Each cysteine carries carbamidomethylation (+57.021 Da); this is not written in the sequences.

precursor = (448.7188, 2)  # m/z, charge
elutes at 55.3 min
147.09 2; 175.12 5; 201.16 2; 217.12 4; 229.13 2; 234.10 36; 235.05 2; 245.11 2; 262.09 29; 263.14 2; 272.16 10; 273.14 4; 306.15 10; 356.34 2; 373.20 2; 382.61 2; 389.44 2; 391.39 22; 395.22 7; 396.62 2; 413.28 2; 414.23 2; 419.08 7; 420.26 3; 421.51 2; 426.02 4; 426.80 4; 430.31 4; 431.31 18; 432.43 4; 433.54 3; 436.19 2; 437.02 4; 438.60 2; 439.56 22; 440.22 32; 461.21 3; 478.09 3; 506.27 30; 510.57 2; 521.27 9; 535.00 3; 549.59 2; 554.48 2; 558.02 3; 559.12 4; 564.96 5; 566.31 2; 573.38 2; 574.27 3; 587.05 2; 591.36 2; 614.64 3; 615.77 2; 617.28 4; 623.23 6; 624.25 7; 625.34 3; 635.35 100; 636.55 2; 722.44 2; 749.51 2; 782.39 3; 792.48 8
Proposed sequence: NFESLMR
Est. probability: 99%
Elemental formula: C38H61N11O12S
Theoretical neutral mass: 895.4222 Da
Precursor error: +1.0 ppm
Bond coverage: 6 of 6
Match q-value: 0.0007
From protein: Small heat shock protein Hsp20 (NWMN_2287, A0A0H3KET3)
Protein positions: 93-99
Observed mass: 895.423 Da
Peak annotations: 175.12 y1, 234.10 a2, 262.09 b2, 306.15 y2, 373.20 b3-18, 439.56 prec-18^2, 461.21 b4-17, 478.09 b4, 506.27 y4, 574.27 b5-17, 591.36 b5, 617.28 y5-18, 635.35 y5, 636.55 y5 M+1, 722.44 b6, 782.39 y6

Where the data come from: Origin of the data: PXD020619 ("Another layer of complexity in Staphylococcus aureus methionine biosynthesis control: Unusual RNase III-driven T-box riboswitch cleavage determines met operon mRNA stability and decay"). The sample was prepared from Staphylococcus aureus subsp. aureus str. Newman. Conditions of this sample: strain: Newman; material: cells; medium: chemically defined medium without methionine; treatment: methionine addition after methionine deprivation; dose: 10 mM methionine; time: 60 min after methionine addition; method: Orbitrap Elite, label-free. The peptides result from digestion with trypsin. These are CID spectra. Expect fragment mass errors of up to 0.5 m/z.